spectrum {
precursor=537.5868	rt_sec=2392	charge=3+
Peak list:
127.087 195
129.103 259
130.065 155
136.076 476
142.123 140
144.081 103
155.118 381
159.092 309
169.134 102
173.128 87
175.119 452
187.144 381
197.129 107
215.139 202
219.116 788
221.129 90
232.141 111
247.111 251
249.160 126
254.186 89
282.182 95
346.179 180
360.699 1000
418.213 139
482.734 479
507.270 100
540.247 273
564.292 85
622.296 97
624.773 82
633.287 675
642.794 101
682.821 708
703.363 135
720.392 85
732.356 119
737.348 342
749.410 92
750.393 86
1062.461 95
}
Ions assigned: 175.119 y1 | 720.392 y6 | 360.699 y6++ | 418.213 y7++ | 482.734 y8++ | 540.247 y9++ | 633.287 y10++ | 682.821 y11++ | 732.356 y12++ | 247.111 b2 | 346.179 b3 | 703.363 y6-NH3 | 1062.461 y9-NH3 | 624.773 y10-NH3++ | 282.182 b3-CH4SO | 219.116 a2 | 159.092 immonium W
Proposed peptide: M(+15.99)VVWDEDGFQGRR - confident
Modifications: oxidation on M1
Precursor mass error: +4.9 ppm
Cleavages seen: 8 of 12
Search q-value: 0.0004
Protein: Beta-crystallin A4 (CRYBA4, P53673)
Taxon: Homo sapiens
Stretches of unproven order: G8-R12

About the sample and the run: The sample was taken from Homo sapiens. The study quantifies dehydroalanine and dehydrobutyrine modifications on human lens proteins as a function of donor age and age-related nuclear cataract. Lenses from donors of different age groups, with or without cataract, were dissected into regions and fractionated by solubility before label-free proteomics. Sample details: material: lens fiber cells; extract: urea-soluble fraction; lens region: inner nucleus. Digestion enzyme: trypsin. Run on Q Exactive, fragmented with HCD.